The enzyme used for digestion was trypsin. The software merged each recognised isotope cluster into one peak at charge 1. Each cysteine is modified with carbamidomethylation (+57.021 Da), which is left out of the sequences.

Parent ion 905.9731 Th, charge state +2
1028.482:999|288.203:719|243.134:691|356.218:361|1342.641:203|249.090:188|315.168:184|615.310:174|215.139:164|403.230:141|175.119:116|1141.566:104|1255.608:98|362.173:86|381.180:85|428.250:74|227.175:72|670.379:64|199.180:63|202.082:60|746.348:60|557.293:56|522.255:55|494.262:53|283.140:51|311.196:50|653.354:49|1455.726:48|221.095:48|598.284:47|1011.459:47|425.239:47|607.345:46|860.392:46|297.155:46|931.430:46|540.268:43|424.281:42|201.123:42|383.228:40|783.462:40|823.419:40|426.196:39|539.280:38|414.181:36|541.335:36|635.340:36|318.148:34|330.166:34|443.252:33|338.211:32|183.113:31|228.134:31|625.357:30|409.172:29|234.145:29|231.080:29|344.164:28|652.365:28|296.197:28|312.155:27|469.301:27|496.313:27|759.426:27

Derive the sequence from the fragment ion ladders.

From precursor m/z 905.9731 and charge 2+, the neutral mass comes to 1809.932 Da.

The y series goes from the C-terminus, and its starting value is water plus a proton (19.018):
y1 175.119: +156.101 = R
y2 288.203: +113.084 = L/I
y3 403.230: +115.027 = D
y5 615.310: +212.080 = tentatively D + P, order unknown
y6 746.348: +131.038 = M
y7 860.392: +114.044 = N
y8 931.430: +71.038 = A
y9 1028.482: +97.052 = P
y10 1141.566: +113.084 = L/I
y11 1255.608: +114.042 = N
y12 1342.641: +87.033 = S
y13 1455.726: +113.085 = L/I
Delta mass, final y ion to intact peptide (MH+): 355.21 = a gap (residues unknown)

The b ladder begins at 1.007 (a proton) and is read from the N-terminus:
b2 243.134: +242.127 = tentatively E + L/I, or K + N, order unknown
b3 356.218: +113.084 = L/I
b4 469.301: +113.083 = L/I
b6 670.379: +201.078 = tentatively N + S, order unknown
b7 783.462: +113.083 = L/I

Combined: [242.127]LLSNLPANM[212.080]DLR. These steps give only the mass of each gap. Read L as L or I.

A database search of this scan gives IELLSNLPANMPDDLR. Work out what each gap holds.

IE weighs 242.127, for the gap of 242.127.
PD weighs 212.080, for the gap of 212.080.
Peptide mass: 1809.929 Da (calculated).

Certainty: almost certain
Annotated peaks: 1028.48 y9 | 288.20 y2 | 243.13 b2 | 356.22 b3 | 1342.64 y12 | 315.17 internal LSN | 615.31 y5 | 215.14 a2 | 403.23 y3 | 175.12 y1 | 1141.57 y10 | 1255.61 y11 | 428.25 internal LLSN | 227.18 internal LL | 670.38 b6 | 199.18 internal LL-CO | 202.08 internal SN | 746.35 y6 | 283.14 internal PAN | 653.35 b6-NH3 | 1455.73 y13 | 598.28 y5-NH3 | 1011.46 y9-NH3 | 860.39 y7 | 297.16 internal LSN-H2O | 931.43 y8 | 201.12 internal LS | 783.46 b7 | 414.18 internal PANM | 443.25 internal ELLS | 338.21 b3-H2O | 183.11 internal LS-H2O | 228.13 internal NL | 652.37 b6-H2O | 469.30 b4